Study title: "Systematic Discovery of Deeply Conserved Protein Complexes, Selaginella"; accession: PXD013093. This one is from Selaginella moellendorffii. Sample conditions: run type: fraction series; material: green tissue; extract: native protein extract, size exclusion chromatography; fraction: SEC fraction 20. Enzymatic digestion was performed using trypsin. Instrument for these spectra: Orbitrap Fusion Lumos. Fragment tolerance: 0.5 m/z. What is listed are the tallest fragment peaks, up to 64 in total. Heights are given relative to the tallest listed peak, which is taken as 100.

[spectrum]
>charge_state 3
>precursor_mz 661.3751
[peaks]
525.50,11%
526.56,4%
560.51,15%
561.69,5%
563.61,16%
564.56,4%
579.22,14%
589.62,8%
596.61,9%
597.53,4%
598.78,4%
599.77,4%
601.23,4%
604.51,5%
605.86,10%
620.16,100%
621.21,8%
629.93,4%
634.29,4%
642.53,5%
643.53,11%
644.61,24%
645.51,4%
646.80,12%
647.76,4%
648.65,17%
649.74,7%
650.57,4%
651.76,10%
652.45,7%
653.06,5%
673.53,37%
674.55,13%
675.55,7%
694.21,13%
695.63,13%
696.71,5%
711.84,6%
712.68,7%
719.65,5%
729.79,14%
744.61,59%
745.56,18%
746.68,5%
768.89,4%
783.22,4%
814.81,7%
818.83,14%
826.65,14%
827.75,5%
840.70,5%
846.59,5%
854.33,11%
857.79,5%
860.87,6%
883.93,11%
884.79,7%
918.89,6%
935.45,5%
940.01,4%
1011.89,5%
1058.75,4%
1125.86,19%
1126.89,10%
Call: LGLAGLAVMGQNLALNVAEK
ID confidence: moderate, 80%
Lower-ranked matches: IGLAGLAVMGQNLALNIGEK (very weak, 20%)
The evidence is split between these peptides.
Fragment matches for the first candidate:
b13^2: 620.16
y7: 744.61
y6: 673.53
y12^2: 644.61
b12: 1125.86
y7+i: 745.56
b12^2: 563.61
y5: 560.51
y14^2: 729.79
b17^2: 818.83
y11^2: 579.22
b9: 826.65
b8: 695.63
y13^2: 694.21
y6+i: 674.55
b6: 525.50
b18^2: 854.33
b12+i: 1126.89
b7: 596.61
y16^2: 814.81
b8+i: 696.71
y8-NH3: 840.70
b11: 1011.89
b9+i: 827.75
y5+i: 561.69
y8: 857.79
b7+i: 597.53
b6+i: 526.56